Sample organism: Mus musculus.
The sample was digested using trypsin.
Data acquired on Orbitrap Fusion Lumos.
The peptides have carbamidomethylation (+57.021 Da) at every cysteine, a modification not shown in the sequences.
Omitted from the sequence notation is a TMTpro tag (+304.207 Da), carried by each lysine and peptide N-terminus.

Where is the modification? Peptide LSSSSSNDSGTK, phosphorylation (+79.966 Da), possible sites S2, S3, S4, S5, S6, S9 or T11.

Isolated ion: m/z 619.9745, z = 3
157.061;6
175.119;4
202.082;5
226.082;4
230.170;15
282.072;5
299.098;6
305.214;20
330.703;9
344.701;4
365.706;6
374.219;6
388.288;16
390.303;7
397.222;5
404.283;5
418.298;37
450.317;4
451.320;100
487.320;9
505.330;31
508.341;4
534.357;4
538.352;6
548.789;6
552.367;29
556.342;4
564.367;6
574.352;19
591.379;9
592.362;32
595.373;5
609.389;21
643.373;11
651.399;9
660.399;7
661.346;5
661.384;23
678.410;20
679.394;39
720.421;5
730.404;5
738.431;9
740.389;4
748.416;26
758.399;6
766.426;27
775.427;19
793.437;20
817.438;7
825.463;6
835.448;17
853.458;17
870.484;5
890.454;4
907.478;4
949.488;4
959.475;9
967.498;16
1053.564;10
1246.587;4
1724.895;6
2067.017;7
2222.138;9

Answer: S9 (LSSSSSNDS[+79.9663]GTK). The ion evidence from y2 at 552.367 and y3 at 609.389 matches a modified S9 and not a modification on T11. Fits S9, not S6: b6 at 853.458 and b7 at 967.498. On the basis of b5 at 766.426, b6 at 853.458 and b7 at 967.498, the site that fits is S9, not S5.

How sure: very high
Explained peaks: internal-SN (202.082), whole tag (305.214), a1 (390.303), y5-H3PO4++ (397.222), b1 (418.298), y1 (451.320), b2-H2O (487.320), b2 (505.330), y2-H2O (534.357), y2 (552.367), a3 (564.367), b3-H2O (574.352), y3-H2O (591.379), b3 (592.362), y3 (609.389), a4 (651.399), b4-H2O (661.384), y4-H3PO4 (678.410), b4 (679.394), a5 (738.431), b5-H2O (748.416), b5 (766.426), y5-H3PO4 (793.437), a6 (825.463), b6-H2O (835.448), b6 (853.458), y6-H3PO4 (907.478), b7-H2O (949.488), b7 (967.498)